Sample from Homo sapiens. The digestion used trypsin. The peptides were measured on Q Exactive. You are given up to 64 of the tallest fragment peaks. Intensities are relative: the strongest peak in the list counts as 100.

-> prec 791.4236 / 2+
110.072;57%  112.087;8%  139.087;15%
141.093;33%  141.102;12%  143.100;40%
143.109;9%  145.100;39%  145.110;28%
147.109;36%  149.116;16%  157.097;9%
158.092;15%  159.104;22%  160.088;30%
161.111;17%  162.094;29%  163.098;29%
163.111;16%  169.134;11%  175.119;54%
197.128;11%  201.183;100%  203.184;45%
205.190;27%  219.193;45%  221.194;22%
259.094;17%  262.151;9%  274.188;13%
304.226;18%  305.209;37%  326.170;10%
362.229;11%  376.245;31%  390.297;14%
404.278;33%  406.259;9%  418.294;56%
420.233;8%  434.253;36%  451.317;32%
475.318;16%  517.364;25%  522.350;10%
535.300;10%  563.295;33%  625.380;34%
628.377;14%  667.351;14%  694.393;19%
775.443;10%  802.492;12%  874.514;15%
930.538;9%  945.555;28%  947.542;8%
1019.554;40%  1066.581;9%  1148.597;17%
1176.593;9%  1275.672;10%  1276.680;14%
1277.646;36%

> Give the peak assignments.
175.12 = y1, 1019.55 = y9, 434.25 = b1, 563.30 = b2, 694.39 = y6, 1148.60 = y10, 158.09 = y1-NH3, 535.30 = a2, 262.15 = y2, 406.26 = a1, 112.09 = imm R-NH3

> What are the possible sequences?
(itraq8)-EEPVEALTFSR
Posterior probability: 0.99
Next best: nothing close